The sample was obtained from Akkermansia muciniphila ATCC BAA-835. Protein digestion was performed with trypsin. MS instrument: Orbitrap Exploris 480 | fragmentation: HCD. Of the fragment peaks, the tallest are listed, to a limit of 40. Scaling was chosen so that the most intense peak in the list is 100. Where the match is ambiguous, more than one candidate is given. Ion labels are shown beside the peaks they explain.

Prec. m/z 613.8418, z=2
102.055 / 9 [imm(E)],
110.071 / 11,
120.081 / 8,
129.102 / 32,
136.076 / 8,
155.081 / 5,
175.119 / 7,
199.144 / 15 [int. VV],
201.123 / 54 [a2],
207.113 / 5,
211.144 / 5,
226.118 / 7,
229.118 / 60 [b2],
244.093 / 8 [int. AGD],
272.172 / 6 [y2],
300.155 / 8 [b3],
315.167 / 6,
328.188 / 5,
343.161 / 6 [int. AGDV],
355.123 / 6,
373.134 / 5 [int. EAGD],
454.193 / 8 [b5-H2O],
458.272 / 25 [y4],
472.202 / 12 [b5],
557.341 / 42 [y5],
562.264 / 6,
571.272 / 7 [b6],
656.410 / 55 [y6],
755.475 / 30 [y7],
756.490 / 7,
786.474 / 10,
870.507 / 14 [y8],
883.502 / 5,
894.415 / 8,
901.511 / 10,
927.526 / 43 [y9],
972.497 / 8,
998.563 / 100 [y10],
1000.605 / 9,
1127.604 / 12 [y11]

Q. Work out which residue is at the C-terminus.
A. It is proline (P).

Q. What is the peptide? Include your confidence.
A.
1) VEAGDVVVSVRP - 0.99